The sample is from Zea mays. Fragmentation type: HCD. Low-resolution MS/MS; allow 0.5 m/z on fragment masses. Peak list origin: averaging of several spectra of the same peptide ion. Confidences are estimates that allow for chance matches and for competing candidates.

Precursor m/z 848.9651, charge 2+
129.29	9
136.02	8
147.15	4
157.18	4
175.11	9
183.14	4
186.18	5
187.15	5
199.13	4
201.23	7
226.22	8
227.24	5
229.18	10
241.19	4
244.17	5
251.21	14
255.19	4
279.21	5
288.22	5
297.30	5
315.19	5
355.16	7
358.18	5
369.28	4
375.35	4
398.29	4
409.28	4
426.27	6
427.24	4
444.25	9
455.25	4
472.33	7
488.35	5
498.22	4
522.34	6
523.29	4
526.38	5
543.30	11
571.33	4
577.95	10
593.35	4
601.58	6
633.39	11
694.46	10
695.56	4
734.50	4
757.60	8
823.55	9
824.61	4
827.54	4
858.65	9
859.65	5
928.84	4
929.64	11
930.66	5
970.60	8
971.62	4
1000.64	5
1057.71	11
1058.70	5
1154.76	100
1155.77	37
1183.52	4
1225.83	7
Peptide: VEENAPGAATGVILSLR
Chance of being right: 99%
Alternatives: none found
Mods: none | Chemical formula: C73H125N21O25 | Explained intensity: 59%
Labelled peaks:
175.11,y1
288.22,y2
375.35,y3
488.35,y4
601.58,y5
757.60,y7
858.65,y8
929.64,y9
1000.64,y10
1057.71,y11
1154.76,y12
577.95,y12++
1225.83,y13
229.18,b2
358.18,b3
472.33,b4
543.30,b5
157.18,y1-H2O
455.25,b4-NH3
526.38,b5-NH3
201.23,a2
444.25,a4
859.65,y8 isotope
930.66,y9 isotope
1058.70,y11 isotope
1155.77,y12 isotope